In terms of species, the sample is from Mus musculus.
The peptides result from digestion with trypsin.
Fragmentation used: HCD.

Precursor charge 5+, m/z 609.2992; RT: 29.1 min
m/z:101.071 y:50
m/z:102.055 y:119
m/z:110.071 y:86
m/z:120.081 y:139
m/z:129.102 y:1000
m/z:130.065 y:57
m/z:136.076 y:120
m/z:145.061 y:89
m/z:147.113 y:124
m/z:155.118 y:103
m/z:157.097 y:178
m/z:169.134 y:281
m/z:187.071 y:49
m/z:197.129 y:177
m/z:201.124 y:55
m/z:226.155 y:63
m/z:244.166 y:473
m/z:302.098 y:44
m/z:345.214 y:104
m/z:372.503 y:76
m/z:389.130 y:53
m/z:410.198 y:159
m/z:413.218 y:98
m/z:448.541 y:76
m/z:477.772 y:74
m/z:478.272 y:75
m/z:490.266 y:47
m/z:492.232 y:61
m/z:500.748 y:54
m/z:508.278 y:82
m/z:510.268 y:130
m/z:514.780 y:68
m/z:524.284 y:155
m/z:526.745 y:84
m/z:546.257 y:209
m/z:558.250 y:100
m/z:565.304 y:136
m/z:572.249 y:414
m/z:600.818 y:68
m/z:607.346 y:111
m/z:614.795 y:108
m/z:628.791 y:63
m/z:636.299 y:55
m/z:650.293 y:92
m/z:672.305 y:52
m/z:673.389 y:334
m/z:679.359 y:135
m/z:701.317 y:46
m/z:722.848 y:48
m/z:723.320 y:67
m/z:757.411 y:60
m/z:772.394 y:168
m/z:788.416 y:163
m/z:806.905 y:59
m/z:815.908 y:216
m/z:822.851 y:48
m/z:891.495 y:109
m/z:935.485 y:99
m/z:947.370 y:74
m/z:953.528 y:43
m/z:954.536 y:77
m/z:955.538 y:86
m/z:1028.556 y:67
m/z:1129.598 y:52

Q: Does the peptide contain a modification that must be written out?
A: Yes. Mods: carbamidomethylation on C11.

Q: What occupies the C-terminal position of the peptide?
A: It is lysine (K).

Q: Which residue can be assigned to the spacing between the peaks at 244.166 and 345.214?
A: Here the gap is 101.048, a match for threonine (T) with its residue mass of 101.048.

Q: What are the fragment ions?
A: 147.113 = y1, 244.166 = y2, 345.214 = y3, 508.278 = y4, 607.346 = y5, 891.495 = y8, 1028.556 = y9, 514.780 = y9++, 1129.598 = y10, 565.304 = y10++, 679.359 = y12++, 772.394 = y14++, 815.908 = y15++, 157.097 = b2, 650.293 = b11++, 672.305 = b18+++, 490.266 = y4-H2O, 806.905 = y15-H2O++, 129.102 = a2, 226.155 = a3, 145.061 = SG internal, 169.134 = VP-CO internal, 187.071 = GE internal, 197.129 = VP internal, 201.124 = IS internal, 302.098 = GED internal, 389.130 = SGED internal, 102.055 = imm. E, 110.071 = imm. H, 136.076 = imm. Y

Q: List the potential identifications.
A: GVPVYKDHENC[Carbamidomethyl]ISGEDITHNGIVYTPK (confidence 99%)

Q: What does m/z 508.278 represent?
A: The annotation at m/z 508.278 is y4, which stands for the last 4 residues (YTPK), charge 1+.